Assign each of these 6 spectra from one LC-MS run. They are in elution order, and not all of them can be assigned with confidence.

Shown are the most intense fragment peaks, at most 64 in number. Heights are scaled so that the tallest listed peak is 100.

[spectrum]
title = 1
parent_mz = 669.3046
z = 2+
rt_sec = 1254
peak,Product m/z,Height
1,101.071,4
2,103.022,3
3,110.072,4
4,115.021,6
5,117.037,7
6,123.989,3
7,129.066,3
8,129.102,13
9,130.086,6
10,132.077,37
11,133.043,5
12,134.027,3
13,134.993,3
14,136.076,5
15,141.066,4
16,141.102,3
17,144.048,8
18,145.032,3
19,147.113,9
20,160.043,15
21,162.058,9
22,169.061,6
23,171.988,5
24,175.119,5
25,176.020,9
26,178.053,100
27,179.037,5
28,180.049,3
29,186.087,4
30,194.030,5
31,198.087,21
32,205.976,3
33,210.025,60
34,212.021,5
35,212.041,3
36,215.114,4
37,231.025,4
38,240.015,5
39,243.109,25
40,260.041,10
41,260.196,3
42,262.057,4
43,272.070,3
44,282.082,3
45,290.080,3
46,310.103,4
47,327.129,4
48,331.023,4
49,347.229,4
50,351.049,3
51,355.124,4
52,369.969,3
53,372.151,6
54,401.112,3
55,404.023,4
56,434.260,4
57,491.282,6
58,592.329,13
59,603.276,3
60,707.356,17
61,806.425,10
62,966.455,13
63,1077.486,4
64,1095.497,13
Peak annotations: 147.113: y1 | 260.196: y2 | 347.229: y3 | 434.260: y4 | 491.282: y5 | 592.329: y6 | 707.356: y7 | 806.425: y8 | 966.455: y9 | 1095.497: y10 | 243.109: b2 | 372.151: b3 | 129.102: y1-H2O | 130.086: y1-NH3 | 1077.486: y10-H2O | 603.276: y11-H2O^2 | 355.124: b3-NH3 | 215.114: a2 | 101.071: imm. Q | 133.043: imm. C(cam)
Call: (cam)-GQEC(cam)VDTGSSIK
Posterior probability: 70%
Alternatives: none of these (prob. 30%)

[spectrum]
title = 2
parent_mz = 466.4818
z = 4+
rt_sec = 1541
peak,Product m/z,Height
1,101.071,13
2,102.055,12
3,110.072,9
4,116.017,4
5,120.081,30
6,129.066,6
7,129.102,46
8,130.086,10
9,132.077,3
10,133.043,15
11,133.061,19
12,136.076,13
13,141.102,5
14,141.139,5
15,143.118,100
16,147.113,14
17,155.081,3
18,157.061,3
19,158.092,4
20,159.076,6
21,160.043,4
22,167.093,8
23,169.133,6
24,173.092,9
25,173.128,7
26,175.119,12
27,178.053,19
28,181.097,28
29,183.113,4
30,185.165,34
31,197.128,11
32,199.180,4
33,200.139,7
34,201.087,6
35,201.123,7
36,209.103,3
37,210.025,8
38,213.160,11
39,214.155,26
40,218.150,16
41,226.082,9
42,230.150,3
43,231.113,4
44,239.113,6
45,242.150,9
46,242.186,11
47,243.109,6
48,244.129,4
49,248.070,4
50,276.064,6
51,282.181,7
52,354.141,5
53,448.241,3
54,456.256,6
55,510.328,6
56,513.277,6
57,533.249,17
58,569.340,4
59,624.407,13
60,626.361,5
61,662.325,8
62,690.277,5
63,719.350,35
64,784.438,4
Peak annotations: no assignments
Call: unidentified

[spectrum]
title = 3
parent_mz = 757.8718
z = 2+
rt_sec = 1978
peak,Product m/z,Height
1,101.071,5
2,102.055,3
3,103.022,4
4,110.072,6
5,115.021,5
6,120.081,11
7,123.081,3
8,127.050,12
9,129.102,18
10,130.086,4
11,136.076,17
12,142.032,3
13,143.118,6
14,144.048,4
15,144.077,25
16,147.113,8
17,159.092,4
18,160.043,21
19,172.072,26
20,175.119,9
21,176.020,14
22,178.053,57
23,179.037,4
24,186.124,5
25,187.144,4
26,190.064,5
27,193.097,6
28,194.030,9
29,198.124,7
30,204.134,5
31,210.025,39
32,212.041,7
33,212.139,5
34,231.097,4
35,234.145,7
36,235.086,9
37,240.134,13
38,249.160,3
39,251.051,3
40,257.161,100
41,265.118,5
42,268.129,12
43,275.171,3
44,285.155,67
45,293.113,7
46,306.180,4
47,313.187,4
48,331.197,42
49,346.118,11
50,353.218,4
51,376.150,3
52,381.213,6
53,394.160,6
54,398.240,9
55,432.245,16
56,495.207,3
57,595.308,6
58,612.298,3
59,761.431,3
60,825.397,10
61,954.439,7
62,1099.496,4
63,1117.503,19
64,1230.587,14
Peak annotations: 147.113: y1 | 234.145: y2 | 331.197: y3 | 432.245: y4 | 595.308: y5 | 825.397: y7 | 954.439: y8 | 1117.503: y9 | 1230.587: y10 | 172.072: b1 | 285.155: b2 | 398.240: b3 | 129.102: y1-H2O | 130.086: y1-NH3 | 313.187: y3-H2O | 1099.496: y9-H2O | 268.129: b2-NH3 | 381.213: b3-NH3 | 144.077: a1 | 257.161: a2 | 231.097: int ET | 265.118: int YT | 293.113: int YE | 376.150: int YET-H2O | 394.160: int YET | 495.207: int TEYT | 102.055: imm. E | 136.076: imm. Y
Call: (cam)-NLIYETEYTPSK
Posterior probability: 80%
Alternatives: none of these (prob. 20%)

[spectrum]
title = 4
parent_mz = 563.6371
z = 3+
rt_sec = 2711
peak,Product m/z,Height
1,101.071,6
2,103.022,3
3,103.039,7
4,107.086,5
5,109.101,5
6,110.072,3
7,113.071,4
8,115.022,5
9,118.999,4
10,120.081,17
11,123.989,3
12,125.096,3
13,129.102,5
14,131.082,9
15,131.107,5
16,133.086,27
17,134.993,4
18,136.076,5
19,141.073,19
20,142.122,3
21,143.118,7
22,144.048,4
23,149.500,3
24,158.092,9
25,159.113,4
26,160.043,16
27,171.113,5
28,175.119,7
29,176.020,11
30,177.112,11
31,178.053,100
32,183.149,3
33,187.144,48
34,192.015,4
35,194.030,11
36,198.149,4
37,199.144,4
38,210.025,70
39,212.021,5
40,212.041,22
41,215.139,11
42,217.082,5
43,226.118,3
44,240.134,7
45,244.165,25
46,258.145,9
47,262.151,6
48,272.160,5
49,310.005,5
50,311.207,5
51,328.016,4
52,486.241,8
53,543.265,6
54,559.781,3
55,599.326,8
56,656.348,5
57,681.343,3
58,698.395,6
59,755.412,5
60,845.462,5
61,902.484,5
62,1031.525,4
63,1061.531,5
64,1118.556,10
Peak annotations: 175.119: y1 | 262.151: y2 | 543.265: y4 | 656.348: y5 | 755.412: y6 | 902.484: y7 | 1031.525: y8 | 1118.556: y9 | 559.781: y9^2 | 681.343: y12^2 | 215.139: b2 | 158.092: y1-NH3 | 187.144: a2 | 240.134: int LGS-H2O | 258.145: int LGS | 110.072: imm. H | 120.081: imm. F
Call: TILGSVSEFVISH(cam)SR
Posterior probability: 55%
Alternatives: TILGSVSE(cam)FVISHSR (prob. 10%); none of these (prob. 35%)
The site of the modification is ambiguous.

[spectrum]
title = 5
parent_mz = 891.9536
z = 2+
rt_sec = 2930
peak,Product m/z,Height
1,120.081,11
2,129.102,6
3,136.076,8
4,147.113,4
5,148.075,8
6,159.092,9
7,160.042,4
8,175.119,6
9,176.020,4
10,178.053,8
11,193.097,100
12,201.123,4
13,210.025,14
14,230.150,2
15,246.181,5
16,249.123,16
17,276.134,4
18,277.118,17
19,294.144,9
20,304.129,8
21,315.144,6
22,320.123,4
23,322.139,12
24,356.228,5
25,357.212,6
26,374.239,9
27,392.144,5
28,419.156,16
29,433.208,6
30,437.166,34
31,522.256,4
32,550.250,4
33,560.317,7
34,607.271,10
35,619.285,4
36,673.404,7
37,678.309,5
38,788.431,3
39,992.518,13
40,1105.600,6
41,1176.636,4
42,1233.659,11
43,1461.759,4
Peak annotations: 147.113: y1 | 246.181: y2 | 374.239: y3 | 560.317: y4 | 673.404: y5 | 788.431: y6 | 992.518: y8 | 1105.600: y9 | 1176.636: y10 | 1233.659: y11 | 1461.759: y13 | 322.139: b2 | 437.166: b3 | 550.250: b4 | 607.271: b5 | 678.309: b6 | 129.102: y1-H2O | 356.228: y3-H2O | 357.212: y3-NH3 | 304.129: b2-H2O | 419.156: b3-H2O | 193.097: a1 | 294.144: a2 | 522.256: a4 | 315.144: int WQ | 320.123: int GFD | 433.208: int IGFD | 120.081: imm. F | 136.076: imm. Y | 159.092: imm. W
Call: (cam)-YTDIGAIGFDLWQVK
Posterior probability: 70%
Alternatives: none of these (prob. 30%)

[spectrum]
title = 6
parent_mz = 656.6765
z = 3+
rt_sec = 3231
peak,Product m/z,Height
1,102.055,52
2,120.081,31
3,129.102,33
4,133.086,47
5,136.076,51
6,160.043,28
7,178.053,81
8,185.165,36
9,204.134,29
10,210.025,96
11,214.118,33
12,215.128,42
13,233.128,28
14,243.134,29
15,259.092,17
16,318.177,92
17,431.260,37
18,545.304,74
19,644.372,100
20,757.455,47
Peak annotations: 204.134: y2 | 318.177: y3 | 431.260: y4 | 545.304: y5 | 644.372: y6 | 757.455: y7 | 129.102: y1-H2O | 214.118: int VN | 243.134: int LE | 259.092: int EE | 102.055: imm. E | 136.076: imm. Y
Call: GGSPYTYLEELIVNINGK as its M+1 isotope
Posterior probability: 90%
PTMs: none | Bond coverage: 6 of 17 | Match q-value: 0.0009 | Residues the ladder does not order: G1-L11, G17-K18

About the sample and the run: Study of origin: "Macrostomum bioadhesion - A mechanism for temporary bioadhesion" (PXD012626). This one is from Macrostomum lignano. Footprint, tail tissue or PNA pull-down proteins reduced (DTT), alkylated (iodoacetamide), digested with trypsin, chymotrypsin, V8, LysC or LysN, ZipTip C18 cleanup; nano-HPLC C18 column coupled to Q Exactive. Conditions of this sample: strain: DV1; material: adhesive footprints. The proteins were cleaved with trypsin. Acquisition details: instrument Q Exactive, fragmentation HCD.